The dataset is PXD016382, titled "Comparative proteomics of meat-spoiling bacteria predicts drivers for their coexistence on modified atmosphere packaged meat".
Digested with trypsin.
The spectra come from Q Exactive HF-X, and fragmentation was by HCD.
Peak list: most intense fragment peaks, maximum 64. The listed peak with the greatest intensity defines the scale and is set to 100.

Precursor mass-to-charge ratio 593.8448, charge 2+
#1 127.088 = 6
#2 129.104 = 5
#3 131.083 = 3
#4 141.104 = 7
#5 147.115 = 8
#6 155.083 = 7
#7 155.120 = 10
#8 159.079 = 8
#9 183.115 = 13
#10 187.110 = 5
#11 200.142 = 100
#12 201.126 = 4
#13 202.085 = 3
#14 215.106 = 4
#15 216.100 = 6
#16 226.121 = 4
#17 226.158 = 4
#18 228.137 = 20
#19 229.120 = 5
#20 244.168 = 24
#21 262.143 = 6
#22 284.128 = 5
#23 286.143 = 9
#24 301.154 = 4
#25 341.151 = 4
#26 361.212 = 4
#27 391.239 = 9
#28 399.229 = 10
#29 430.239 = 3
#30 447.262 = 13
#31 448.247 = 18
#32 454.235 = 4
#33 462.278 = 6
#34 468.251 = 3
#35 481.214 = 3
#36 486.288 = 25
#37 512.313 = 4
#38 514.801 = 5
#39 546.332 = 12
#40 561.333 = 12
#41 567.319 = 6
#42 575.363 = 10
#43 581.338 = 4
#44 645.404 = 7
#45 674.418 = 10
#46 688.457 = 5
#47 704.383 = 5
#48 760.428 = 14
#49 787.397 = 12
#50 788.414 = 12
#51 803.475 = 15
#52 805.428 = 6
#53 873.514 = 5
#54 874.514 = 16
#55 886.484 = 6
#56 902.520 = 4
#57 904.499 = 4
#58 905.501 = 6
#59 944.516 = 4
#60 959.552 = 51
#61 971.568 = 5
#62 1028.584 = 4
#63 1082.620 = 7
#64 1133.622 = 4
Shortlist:
* NIGDIIISVDK [secure, 99%]
Theoretical neutral mass: 1185.6605 Da; Error: +12.2 ppm; Explained intensity: 42%; Bond coverage: 8 of 10; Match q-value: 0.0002; From protein: Endoribonuclease YbeY (ybeY, A0AAW9JR40); Location: 92-102; Neutral mass: 1185.675 Da; Stretches of unproven order: N1-I2, D4-I5
Assignments:
* 200.142 = a_2
* 959.552 = y_9
* 228.137 = b_2
* 448.247 = y_4
* 561.333 = y_5
* 674.418 = y_6
* 399.229 = IGDI internal
* 286.143 = IGD internal
* 147.115 = y_1
* 262.143 = y_2
* 129.104 = y_1-H2O
* 361.212 = y_3
* 902.520 = y_8
* 430.239 = y_4-H2O
Probably co-isolated: TGGPADILAFPK [z=2] - b_2 159.079, b_3 216.100, y_2 244.168, y_3 391.239, y_4 462.278, y_5 575.363, y_7 803.475, y_8 874.514, y_9 971.568, y_10 1028.584